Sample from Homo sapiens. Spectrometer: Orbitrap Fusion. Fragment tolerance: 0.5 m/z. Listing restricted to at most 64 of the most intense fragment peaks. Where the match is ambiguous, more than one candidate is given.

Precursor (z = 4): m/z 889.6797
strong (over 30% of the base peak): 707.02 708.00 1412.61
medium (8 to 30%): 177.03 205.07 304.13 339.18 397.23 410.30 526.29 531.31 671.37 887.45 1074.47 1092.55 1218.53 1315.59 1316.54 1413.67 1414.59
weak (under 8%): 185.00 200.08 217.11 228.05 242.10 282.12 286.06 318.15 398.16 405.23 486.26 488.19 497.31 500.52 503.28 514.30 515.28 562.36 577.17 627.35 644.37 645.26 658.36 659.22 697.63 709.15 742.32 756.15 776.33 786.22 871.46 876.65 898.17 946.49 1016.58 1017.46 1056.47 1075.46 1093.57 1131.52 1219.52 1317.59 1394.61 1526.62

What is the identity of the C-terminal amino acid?
It is lysine (K).

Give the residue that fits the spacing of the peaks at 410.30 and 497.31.
The gap is 87.01, which matches serine (S), residue mass 87.03.

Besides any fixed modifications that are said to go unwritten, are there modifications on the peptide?
Yes (a heavy SILAC label on K33).

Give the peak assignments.
242.10 → y2 +SK[Label:13C(6)15N(2)]
339.18 → y3 +P
410.30 → y4 +A
497.31 → y5 +S
671.37 → y7 +SS
887.45 → y9 +TD
1016.58 → y10 +E
1131.52 → y11 +D
1218.53 → y12 +S
1315.59 → y13 +P
658.36 → y13 2+
1412.61 → y14 +P
707.02 → y14 2+
1526.62 → y15 +N
205.07 → b2 +GF
304.13 → b3 +V
531.31 → b5 +NI
644.37 → b6 +L
1394.61 → y14-H2O
514.30 → b5-NH3
627.35 → b6-NH3
946.49 → b9-NH3
1092.55 → b10-H2O
177.03 → a2
503.28 → a5
1219.52 → y12 iso1
1316.54 → y13 iso1
1413.67 → y14 iso1

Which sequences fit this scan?
GFVNILMTSFLQYISSEVNPPSDETDSSSAPSK[Label:13C(6)15N(2)] (confidence 99%)

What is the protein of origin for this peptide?
Eukaryotic translation initiation factor 4 gamma 2 (EIF4G2, P78344), residues 767 to 799.

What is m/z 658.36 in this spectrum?
The annotation at m/z 658.36 is y13 2+, which stands for the last 13 residues (PSDETDSSSAPSK), charge 2+.